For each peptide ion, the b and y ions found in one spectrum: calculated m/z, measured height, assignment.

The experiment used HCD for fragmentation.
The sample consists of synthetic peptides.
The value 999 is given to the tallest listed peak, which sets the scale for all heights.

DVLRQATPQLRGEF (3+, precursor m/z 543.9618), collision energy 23
166.086 60 y1
215.103 120 b2
306.677 20 b5^2+
342.195 120 b6^2+
375.201 20 y6^2+
392.719 400 b7^2+
423.727 999 y7^2+
441.246 10 b8^2+
474.251 50 y8^2+
484.288 10 b4
505.275 20 b9^2+
508.251 30 y4
612.346 20 b5
621.336 80 y5
639.867 20 b11^2+
651.849 50 y11^2+
683.383 130 b6
708.391 220 y12^2+
732.900 110 b13^2+
749.394 50 y6
784.431 320 b7
846.447 490 y7
947.495 20 y8

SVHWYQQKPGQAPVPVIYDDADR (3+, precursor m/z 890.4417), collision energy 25
324.167 666 b3
510.246 333 b4
532.256 222 y9^2+
630.317 111 y11^2+
673.309 222 b5
705.849 666 b12^2+
754.300 111 y6
801.368 111 b6
803.910 999 b14^2+
806.902 444 y15^2+
867.384 222 y7
870.949 222 y16^2+
929.426 222 b7
999.008 111 y18^2+
1057.521 222 b8
1063.505 999 y9
1080.540 555 y19^2+
1173.579 555 y20^2+
1259.627 666 y11

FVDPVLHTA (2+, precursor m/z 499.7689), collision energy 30
191.103 60 y2
247.144 659 b2
319.187 230 y6^2+
328.162 639 y3
362.171 370 b3
376.701 90 y7^2+
426.235 10 y8^2+
441.246 260 y4
540.314 90 y5
637.367 999 y6
671.376 10 b6
752.394 909 y7
851.462 110 y8

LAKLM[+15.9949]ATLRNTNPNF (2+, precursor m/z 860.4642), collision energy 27
280.129 80 y2
313.223 100 b3
377.182 999 y3
426.307 260 b4
491.225 120 y4
573.343 50 b5
615.355 40 b11^2+
672.377 390 b12^2+
720.903 170 b13^2+
768.404 300 y13^2+
777.925 370 b14^2+
803.922 90 y14^2+
858.512 60 b8
862.417 120 y7
975.501 100 y8
1014.613 40 b9
1076.548 160 y9
1147.585 170 y10
1229.703 100 b11
1294.621 260 y11
1343.746 749 b12
1407.705 220 y12

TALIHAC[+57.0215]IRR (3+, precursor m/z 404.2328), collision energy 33
173.092 360 b2
175.119 440 y1
286.176 70 b3
302.671 20 y4^2+
331.220 10 y2
338.190 170 y5^2+
406.719 999 y6^2+
444.304 10 y3
463.261 669 y7^2+
519.803 689 y8^2+
555.322 270 y9^2+
604.335 50 y4
675.372 110 y5
812.431 40 y6

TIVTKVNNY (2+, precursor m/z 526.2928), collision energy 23
182.081 40 y1
215.139 519 b2
296.124 20 y2
314.207 70 b3
415.255 20 b4
419.227 60 y7^2+
475.769 10 y8^2+
637.330 40 y5
642.419 10 b6
738.378 220 y6
756.461 20 b7
837.446 999 y7
870.504 30 b8